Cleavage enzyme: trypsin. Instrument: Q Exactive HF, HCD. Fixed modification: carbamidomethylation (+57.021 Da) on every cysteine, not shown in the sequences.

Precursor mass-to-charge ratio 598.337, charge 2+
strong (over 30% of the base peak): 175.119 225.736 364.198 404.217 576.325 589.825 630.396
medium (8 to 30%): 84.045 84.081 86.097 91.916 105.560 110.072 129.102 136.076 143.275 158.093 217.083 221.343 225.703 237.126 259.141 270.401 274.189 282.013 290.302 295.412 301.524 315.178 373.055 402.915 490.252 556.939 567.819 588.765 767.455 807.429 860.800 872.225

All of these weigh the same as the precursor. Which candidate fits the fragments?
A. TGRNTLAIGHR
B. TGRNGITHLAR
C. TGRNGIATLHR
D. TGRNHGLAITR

Option: D; peptide: TGRNHGLAITR. For the b and y ions, the match counts are 3 for A, 3 for B, 3 for C and 6 for D.

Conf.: 98%
Identified fragments: 86.10 = immonium L/I | 110.07 = immonium H | 158.09 = y1-NH3 | 175.12 = y1 | 259.14 = y2-NH3 | 315.18 = b3 | 404.22 = b8²⁺ | 589.83 = p-NH3²⁺ | 630.40 = y6 | 767.46 = y7 | 807.43 = b8